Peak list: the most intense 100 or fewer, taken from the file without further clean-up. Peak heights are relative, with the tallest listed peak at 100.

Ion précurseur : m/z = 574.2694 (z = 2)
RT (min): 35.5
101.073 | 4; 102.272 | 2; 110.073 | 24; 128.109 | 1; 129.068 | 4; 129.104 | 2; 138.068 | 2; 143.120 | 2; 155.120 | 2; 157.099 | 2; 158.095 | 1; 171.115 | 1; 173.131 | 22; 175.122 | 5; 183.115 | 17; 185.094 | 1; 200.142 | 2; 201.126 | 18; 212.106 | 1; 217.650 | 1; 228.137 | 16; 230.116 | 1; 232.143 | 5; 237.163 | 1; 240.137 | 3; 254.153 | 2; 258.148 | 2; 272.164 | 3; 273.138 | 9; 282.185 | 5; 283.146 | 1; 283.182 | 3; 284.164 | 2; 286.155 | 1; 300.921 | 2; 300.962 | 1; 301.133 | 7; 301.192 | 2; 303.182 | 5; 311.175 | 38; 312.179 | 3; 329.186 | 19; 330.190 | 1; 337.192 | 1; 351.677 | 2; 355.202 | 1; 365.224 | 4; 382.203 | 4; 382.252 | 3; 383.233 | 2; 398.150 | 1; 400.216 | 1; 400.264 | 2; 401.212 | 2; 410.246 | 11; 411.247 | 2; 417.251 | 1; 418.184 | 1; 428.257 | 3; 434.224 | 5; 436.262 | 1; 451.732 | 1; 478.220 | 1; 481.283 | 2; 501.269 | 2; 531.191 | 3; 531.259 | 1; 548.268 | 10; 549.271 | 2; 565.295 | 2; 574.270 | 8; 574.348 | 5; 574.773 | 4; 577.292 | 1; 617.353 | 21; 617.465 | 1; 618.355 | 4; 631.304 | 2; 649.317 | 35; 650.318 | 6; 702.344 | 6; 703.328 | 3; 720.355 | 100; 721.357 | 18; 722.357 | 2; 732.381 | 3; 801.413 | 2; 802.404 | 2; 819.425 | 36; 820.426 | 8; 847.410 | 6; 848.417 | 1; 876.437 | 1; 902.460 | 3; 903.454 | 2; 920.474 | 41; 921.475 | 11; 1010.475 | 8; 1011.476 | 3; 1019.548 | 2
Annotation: 110.073 (immonium H), 158.095 (y1-NH3+), 175.122 (y1+), 273.138 (a2+), 301.133 (b2+), 398.150 (b3-H2O+), 531.191 (b4+), 574.270 (precursor++), 574.773 (precursor++ isotope), 617.353 (y5+), 618.355 (y5+ isotope), 732.381 (y6+), 847.410 (y7+), 848.417 (y7+ isotope), 1010.475 (y8+), 1011.476 (y8+ isotope)
Rank 1: HYDDPMTIR
Confidence: near certain, 99%
Other possibilities: none
PTMs: none
Precursor mass error: +10.0 ppm
Explained intensity: 16%
Cleavages seen: 5 of 8
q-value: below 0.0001
Precursor neutral mass: 1146.524 Da
Residues the ladder does not order: P5-I8
Likely interfering peptide: GAVTVATNMAGR, 2+, precursor 574.30. Ions: 129.068 (b2+), 228.137 (b3+), 232.143 (y2+), 303.182 (y3+), 329.186 (b4+), 428.257 (b5+), 434.224 (y4+), 548.268 (y5+), 649.317 (y6+), 720.355 (y7+), 819.425 (y8+), 920.474 (y9+), 1019.548 (y10+)

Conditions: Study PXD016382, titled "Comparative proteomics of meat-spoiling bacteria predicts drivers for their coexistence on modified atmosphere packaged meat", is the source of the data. Sample conditions: material: bacterial cells; medium: meat simulation medium; time: exponential growth phase. Protease: trypsin. Peptides were fragmented with HCD and the spectra were recorded on Q Exactive HF-X.